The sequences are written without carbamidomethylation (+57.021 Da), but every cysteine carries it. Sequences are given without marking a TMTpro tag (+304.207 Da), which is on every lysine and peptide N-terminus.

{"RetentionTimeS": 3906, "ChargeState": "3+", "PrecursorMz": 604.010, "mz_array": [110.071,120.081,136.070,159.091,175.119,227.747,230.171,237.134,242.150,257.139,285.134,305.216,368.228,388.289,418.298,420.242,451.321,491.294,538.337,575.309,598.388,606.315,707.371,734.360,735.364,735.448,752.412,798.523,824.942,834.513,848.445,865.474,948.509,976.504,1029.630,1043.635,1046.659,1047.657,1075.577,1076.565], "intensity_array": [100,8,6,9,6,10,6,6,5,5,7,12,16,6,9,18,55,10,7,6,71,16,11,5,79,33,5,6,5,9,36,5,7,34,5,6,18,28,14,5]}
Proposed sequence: DWELQVHFK [very strong, 99%]
Molecular formula: C73[13C]14H130N16[15N]4O21; Backbone bonds with an ion: 7 of 8; Source protein: VIP36-like protein (LMAN2L, Q9H0V9); Residues: 108-116; Protein's organism: Homo sapiens; Residues whose order the peaks leave open: W2-E3
Identified fragments: 110.071 = H immonium, 735.364 = b3, 598.388 = y2, 451.321 = y1, 848.445 = b4, 976.504 = b5, 735.448 = y3, 420.242 = b1, 368.228 = y3(2+), 1075.577 = b6, 305.216 = whole tag, 707.371 = a3, 159.091 = W immonium, 834.513 = y4, 120.081 = F immonium, 285.134 = int(HF), 948.509 = a5, 538.337 = y6(2+), 237.134 = int(VH), 257.139 = int(HF-CO), 242.150 = int(LQ)

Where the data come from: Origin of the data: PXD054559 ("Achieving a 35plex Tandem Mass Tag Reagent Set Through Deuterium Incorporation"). The analysed material came from Homo sapiens. Sample conditions: material: cells. Digestion of the proteins employed trypsin. MS/MS fragmentation: HCD.